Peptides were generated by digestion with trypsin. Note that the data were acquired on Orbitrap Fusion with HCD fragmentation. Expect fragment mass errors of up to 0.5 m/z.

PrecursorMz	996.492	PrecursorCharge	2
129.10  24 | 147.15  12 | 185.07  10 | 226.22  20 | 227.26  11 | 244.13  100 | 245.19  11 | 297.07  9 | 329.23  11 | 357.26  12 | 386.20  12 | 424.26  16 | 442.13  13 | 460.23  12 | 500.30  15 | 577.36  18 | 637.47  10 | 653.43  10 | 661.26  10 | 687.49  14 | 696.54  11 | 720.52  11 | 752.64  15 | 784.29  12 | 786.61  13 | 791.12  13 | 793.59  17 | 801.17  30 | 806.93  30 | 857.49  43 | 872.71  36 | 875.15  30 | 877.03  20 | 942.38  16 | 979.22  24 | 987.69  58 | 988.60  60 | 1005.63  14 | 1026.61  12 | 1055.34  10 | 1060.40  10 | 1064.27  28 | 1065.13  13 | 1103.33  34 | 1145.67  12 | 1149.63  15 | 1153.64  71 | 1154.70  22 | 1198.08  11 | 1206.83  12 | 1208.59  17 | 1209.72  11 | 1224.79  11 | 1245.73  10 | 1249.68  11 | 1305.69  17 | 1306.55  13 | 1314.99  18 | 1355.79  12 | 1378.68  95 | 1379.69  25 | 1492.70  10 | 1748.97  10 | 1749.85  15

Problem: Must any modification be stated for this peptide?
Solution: No, nothing to report.

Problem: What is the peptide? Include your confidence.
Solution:
* FTHNHFQFFVSENLPK 99%

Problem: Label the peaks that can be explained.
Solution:
- y2, 244.13
- prec-H2O++, 987.69
- y14++, 872.71
- b14++, 875.15
- y1-H2O, 129.10
- y2-H2O, 226.22
- y10, 1208.59
- b10, 1305.69
- b4, 500.30
- y6, 687.49
- b10 iso1, 1306.55
- y7, 786.61
- y3, 357.26
- b6, 784.29
- y11, 1355.79
- b3, 386.20
- y1, 147.15
- y10 iso1, 1209.72
- b10++, 653.43
- b14, 1748.97
- b5, 637.47
- y12, 1492.70

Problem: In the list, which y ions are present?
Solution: y1, y2, y3, y6, y7, y10, y11, y12 and y14.

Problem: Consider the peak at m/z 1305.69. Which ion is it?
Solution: m/z 1305.69 is labelled b10, which refers to the first 10 residues (FTHNHFQFFV), charge 1+.

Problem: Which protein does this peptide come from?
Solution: Protocadherin 9 (Pcdh9, F8VPK8), residues 572 to 587.